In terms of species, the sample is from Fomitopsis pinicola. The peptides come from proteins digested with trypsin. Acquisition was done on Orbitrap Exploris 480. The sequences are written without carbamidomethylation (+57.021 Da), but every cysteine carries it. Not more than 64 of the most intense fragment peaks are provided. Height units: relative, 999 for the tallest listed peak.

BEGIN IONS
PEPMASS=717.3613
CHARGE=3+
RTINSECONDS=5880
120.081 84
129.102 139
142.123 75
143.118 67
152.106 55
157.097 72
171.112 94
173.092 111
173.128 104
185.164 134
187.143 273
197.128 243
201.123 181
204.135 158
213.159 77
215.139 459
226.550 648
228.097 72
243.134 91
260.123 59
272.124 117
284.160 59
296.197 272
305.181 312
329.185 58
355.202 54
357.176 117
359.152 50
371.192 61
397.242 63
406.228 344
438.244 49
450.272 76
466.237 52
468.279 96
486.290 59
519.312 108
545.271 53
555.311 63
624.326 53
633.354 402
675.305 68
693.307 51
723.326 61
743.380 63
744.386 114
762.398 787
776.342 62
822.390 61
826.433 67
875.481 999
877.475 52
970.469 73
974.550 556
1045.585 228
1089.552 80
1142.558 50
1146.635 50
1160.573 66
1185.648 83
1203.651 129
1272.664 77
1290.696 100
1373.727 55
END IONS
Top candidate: GVDVVAVVAANDAFVM[Oxidation]SGWAR (prob. 0.90)
Mass error: -0.3 ppm
Bonds covered: 5 of 20
Measured neutral mass: 2149.062 Da
Order not fixed by the main ion series: G1-V2, V5-F14, M16-R21
Fragment assignments: 120.081: imm. F, 129.102: a2, 157.097: b2, 272.124: b3, 371.192: b4, 723.326: y6, 822.390: y7